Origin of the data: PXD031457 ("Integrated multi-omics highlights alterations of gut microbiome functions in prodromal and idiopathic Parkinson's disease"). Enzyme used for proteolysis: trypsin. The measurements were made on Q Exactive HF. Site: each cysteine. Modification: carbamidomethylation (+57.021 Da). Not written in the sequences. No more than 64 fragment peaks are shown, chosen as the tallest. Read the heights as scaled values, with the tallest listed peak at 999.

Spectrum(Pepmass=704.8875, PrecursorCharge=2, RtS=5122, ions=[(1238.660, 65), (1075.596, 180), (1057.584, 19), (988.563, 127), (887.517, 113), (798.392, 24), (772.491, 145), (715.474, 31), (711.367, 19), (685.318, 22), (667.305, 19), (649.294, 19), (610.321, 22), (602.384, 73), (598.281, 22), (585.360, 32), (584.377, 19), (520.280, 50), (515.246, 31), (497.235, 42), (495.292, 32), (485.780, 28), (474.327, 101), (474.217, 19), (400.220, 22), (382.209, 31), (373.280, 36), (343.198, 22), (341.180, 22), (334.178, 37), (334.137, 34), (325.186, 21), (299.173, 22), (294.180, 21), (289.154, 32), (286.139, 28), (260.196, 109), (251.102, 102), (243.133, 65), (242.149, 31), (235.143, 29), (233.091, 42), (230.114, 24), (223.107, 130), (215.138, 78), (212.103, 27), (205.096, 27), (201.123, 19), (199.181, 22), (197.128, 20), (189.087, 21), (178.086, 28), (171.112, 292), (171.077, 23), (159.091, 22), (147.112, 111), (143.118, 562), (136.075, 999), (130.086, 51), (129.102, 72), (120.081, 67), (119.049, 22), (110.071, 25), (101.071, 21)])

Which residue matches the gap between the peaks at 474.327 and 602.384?
Gap 128.057: glutamine (Q), residue mass 128.059.

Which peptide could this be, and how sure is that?
AVYSTDGLQTILK - 99%

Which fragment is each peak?
immonium Q = 101.071 | y1-H2O = 129.102 | y1-NH3 = 130.086 | immonium Y = 136.075 | a2 = 143.118 | y1 = 147.112 | int. ST-H2O = 171.077 | b2 = 171.112 | int. ST = 189.087 | int. TI-H2O = 197.128 | int. QT-H2O = 212.103 | int. TI = 215.138 | int. YS-CO = 223.107 | int. QT = 230.114 | int. YS-H2O = 233.091 | int. LQ = 242.149 | int. YS = 251.102 | y2 = 260.196 | int. DGL = 286.139 | int. GLQ = 299.173 | int. LQT-H2O = 325.186 | b3 = 334.178 | int. LQT = 343.198 | y3 = 373.280 | int. GLQT = 400.220 | y4 = 474.327 | y9-H2O 2+ = 485.780 | y5-H2O = 584.377 | y5-NH3 = 585.360 | y5 = 602.384 | y6 = 715.474 | y7 = 772.491 | y8 = 887.517 | y9 = 988.563 | y10-H2O = 1057.584 | y10 = 1075.596 | y11 = 1238.660

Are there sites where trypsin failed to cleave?
None were missed.

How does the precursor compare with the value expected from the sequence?
theoretical_mz=704.8877; error=-0.4 ppm.